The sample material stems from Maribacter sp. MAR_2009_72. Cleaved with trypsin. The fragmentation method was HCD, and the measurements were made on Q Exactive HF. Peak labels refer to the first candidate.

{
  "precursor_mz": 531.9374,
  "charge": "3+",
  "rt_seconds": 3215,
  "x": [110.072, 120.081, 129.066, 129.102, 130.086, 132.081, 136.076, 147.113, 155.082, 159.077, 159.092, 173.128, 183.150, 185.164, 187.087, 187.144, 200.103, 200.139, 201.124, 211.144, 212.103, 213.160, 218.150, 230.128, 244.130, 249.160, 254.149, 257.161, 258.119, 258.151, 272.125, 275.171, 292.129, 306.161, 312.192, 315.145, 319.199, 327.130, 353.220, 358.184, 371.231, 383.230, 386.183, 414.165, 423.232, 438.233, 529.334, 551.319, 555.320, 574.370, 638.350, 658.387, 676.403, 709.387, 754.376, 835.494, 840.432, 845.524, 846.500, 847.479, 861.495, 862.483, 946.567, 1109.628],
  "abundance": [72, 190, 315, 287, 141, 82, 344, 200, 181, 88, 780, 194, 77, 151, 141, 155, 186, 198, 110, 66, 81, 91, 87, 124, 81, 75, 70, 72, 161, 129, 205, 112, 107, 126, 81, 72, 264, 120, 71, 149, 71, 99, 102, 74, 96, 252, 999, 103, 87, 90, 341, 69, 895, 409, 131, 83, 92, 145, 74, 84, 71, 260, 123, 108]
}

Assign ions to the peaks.
- y1 +K, 147.113
- y2 +Q, 275.171
- y3 +Y, 438.233
- y4 +L, 551.319
- y5 +S, 638.350
- y6 +A, 709.387
- y7 +M, 840.432
- b4, 371.231
- b8, 754.376
- y1-H2O, 129.102
- y1-NH3, 130.086
- y2-H2O, 257.161
- b4-H2O, 353.220
- int PND, 327.130
- immonium Y, 136.076

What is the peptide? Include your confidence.
LGISPNDGMASLYQK (confidence 0.99)

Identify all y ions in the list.
y1, y2, y3, y4, y5, y6 and y7.

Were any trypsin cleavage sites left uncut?
It has none.

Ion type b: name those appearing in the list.
b4 and b8.

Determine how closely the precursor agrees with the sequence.
The calculated m/z is 531.9362, so the error is +2.2 ppm.